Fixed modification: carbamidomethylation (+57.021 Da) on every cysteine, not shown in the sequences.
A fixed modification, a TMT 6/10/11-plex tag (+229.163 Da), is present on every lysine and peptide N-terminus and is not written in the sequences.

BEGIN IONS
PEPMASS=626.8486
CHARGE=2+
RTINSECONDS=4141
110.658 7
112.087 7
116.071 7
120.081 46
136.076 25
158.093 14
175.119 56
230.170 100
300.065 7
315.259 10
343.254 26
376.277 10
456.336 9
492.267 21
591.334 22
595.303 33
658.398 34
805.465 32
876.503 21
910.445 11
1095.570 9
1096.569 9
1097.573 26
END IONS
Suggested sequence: ILSDFAMAR, probability 99%
Monoisotopic mass: 1251.6848 Da; Precursor error: -1.7 ppm; Share of listed intensity explained: 74%; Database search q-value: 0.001; Protein: Enolase 4 (eno4, Q08BC6); Location: 164-172; Taxon: Danio rerio; Precursor neutral mass: 1251.683 Da; Order taken from the database: S3-D4, M7-A8
Ions assigned:
- immonium R-17, 112.087
- immonium F, 120.081
- y1-17, 158.093
- y1, 175.119
- tag ion, 230.170
- a1, 315.259
- b1, 343.254
- b2, 456.336
- y5, 595.303
- b4, 658.398
- b5, 805.465
- b6, 876.503
- y8, 910.445

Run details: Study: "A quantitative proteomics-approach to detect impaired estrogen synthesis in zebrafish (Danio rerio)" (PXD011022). Source organism: Danio rerio. Experimental condition: material: testis; time: 21 days exposure. The peptides result from digestion with trypsin. The instrument was Q Exactive.